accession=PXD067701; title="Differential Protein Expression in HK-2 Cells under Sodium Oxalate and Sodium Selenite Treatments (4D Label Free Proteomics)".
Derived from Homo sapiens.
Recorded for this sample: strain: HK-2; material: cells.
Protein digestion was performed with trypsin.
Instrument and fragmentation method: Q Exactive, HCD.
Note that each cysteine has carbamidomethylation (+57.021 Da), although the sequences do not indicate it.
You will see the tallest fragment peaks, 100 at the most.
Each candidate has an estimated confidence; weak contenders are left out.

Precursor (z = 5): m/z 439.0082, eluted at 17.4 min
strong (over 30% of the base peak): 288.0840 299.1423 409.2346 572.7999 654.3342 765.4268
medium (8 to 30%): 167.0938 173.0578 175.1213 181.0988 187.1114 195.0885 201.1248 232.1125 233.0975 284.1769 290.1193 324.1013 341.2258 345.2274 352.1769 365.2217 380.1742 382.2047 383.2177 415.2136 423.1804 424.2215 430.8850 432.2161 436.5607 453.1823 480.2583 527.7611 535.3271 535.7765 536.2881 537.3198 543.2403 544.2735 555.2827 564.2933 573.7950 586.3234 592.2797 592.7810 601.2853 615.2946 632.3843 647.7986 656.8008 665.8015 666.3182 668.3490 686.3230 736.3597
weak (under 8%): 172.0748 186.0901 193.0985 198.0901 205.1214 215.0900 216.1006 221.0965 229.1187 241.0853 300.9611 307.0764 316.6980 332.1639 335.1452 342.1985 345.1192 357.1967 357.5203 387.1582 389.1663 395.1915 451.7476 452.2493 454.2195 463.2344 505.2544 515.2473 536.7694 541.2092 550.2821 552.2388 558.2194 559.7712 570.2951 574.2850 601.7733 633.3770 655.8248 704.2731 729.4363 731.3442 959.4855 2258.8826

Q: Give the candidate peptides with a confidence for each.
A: DGDVGNYYYGQGHPMKPHR (confidence 99%)

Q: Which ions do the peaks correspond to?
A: 173.0578 b2; 175.1213 y1; 205.1214 y3++; 288.0840 b3; 357.1967 internal PMK; 380.1742 internal GQGH; 382.2047 y10+++; 383.2177 y6++; 387.1582 b4; 409.2346 y3; 436.5607 y11+++; 451.7476 y7++; 452.2493 y7++ isotope; 480.2583 y8++; 535.7765 y9-NH3++; 558.2194 b6; 564.2933 y10-NH3++; 572.7999 y10++; 654.3342 y11++; 765.4268 y6

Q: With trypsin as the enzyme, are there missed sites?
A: No missed cleavages.

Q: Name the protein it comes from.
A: Histone deacetylase 1 (HDAC1, Q13547), residues 16 to 34.

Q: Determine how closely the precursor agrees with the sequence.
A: The calculated m/z equals 439.0013; accordingly, the error equals +15.7 ppm.